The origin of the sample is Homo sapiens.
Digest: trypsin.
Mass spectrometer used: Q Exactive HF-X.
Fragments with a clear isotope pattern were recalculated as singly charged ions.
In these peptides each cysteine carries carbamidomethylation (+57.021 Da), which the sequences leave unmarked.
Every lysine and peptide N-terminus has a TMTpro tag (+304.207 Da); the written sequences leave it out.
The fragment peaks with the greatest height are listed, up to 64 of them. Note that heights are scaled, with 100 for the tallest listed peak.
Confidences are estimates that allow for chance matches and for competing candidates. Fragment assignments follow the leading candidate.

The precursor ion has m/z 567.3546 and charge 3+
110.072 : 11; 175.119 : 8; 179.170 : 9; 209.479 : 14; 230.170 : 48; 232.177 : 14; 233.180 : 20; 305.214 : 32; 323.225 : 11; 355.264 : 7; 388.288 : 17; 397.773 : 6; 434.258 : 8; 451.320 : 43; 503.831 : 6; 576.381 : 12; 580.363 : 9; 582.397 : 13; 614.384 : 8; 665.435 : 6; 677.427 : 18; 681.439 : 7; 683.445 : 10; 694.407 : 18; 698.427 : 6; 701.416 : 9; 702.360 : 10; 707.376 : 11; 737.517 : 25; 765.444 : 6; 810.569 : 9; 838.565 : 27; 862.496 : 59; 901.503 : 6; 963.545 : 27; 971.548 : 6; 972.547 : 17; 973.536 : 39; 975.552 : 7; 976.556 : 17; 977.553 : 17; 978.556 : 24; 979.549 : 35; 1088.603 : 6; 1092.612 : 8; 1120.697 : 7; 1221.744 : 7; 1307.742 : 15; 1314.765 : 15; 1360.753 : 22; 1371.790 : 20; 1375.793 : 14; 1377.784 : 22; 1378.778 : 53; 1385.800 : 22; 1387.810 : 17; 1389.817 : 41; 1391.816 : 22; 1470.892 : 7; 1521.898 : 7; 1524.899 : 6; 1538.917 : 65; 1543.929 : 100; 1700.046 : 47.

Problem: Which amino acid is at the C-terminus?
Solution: Lysine [K].

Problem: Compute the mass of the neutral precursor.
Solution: The m/z less the proton mass (1.00728), all multiplied by 3, is 1699.042 Da.

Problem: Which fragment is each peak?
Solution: 451.320 = y1, 580.363 = y2, 694.407 = y3, 765.444 = y4, 862.496 = y5, 963.545 = y6, 737.517 = b1, 838.565 = b2, 503.831 = b4 2+, 1120.697 = b5, 810.569 = a2, 1700.046 = prec, 305.214 = whole tag

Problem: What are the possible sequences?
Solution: KTPANEK (99%)